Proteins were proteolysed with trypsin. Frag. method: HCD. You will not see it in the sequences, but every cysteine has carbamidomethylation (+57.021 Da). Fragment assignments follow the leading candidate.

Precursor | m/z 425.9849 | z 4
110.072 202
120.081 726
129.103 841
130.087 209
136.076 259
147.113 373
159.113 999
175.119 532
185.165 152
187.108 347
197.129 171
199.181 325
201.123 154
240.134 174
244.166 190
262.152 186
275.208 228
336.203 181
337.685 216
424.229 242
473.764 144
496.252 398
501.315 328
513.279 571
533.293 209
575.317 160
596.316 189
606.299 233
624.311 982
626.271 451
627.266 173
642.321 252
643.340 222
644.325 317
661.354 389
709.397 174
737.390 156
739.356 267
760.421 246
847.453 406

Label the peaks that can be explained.
129.103 (y1-H2O); 130.087 (y1-NH3); 147.113 (y1); 275.208 (y2); 424.229 (y7²⁺); 473.764 (y8²⁺); 496.252 (b4-H2O); 513.279 (internal-LRDQ); 533.293 (y4); 624.311 (b5-H2O); 642.321 (b5); 643.340 (y5-H2O); 644.325 (y5-NH3); 661.354 (y5); 737.390 (b6-H2O); 760.421 (y6); 847.453 (y7)

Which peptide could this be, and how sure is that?
ELRDQIVSVQEEKK, probability 0.99

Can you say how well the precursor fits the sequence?
Theoretical m/z = 425.9849, thus error = 0.0 ppm.